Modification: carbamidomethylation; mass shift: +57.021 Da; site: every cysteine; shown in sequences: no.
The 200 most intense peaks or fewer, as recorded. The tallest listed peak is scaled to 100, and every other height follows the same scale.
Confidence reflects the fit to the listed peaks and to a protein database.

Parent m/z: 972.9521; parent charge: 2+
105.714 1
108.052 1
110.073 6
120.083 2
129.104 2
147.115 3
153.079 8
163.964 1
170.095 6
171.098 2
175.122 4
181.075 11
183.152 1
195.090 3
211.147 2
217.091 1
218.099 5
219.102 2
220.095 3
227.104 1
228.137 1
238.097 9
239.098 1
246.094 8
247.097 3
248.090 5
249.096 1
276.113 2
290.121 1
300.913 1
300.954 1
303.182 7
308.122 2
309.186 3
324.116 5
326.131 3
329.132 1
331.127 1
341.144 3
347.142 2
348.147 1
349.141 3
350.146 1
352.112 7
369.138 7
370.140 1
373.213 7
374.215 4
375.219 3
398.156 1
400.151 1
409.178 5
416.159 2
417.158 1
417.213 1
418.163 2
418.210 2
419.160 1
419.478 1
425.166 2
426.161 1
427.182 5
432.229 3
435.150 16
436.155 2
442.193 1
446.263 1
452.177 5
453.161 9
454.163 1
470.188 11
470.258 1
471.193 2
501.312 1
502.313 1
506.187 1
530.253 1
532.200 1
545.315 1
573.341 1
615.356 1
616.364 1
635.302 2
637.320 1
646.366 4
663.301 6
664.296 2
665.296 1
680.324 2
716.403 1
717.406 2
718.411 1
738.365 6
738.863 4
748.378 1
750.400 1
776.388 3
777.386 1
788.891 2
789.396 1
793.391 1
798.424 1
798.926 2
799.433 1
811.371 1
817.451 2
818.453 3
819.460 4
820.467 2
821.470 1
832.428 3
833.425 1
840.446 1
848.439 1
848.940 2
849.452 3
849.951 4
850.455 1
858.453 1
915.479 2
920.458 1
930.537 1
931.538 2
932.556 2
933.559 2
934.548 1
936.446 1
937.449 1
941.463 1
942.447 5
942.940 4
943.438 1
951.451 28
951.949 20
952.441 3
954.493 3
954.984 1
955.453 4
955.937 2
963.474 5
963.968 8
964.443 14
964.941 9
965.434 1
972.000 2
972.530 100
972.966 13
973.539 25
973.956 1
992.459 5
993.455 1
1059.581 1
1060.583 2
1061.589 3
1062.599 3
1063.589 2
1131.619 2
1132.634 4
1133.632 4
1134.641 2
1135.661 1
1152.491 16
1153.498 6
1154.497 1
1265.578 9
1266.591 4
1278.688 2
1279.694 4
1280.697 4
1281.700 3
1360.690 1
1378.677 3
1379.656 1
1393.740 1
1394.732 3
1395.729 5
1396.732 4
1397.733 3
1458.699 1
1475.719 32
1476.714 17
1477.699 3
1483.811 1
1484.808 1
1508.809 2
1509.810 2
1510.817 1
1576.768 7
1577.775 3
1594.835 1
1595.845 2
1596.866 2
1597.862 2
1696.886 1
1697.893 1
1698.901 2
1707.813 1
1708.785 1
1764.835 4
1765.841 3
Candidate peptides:
1) [+43.0058]-HGMTPIICCGETLEQR - 90%
Molecular formula: C78H129N25O27S3 | Theoretical neutral mass: 1943.8652 Da | Share of listed intensity explained: 31% | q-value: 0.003 | From protein: Triosephosphate isomerase (tpiA, A0A1D2K0X9) | Measured neutral mass: 1943.890 Da | Order not shown by the fragments: G10-E11
Annotated peaks:
y1: 175.122
y2: 303.182
y3: 432.229
y4: 545.315
y5: 646.366
y7: 832.428
y8: 992.459
y9: 1152.491
y10: 1265.578
y11: 1378.677
y12: 1475.719
y12++: 738.365
y13: 1576.768
y13++: 788.891
y14: 1707.813
y15: 1764.835
b1: 181.075
b2: 238.097
b3: 369.138
b4: 470.188
b6: 680.324
y12-NH3: 1458.699
b4-H2O: 452.177
a1: 153.079
a3: 341.144
a4: 442.193
precursor-NH3++: 964.443
internal GMT: 290.121
immonium H: 110.073
b2 iso1: 239.098
b3 iso1: 370.140
b4 iso1: 471.193
y12++ iso1: 738.863
y13++ iso1: 789.396
y7 iso1: 833.425
precursor-NH3++ iso1: 964.941
precursor-NH3++ iso2: 965.434
y8 iso1: 993.455
y9 iso1: 1153.498
y9 iso2: 1154.497
y10 iso1: 1266.591
y12 iso1: 1476.714
y13 iso1: 1577.775
y15 iso1: 1765.841

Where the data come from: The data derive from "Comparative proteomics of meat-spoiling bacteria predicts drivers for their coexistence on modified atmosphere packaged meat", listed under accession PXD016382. The peptides come from proteins digested with trypsin. MS/MS on Q Exactive HF-X, fragmentation by HCD.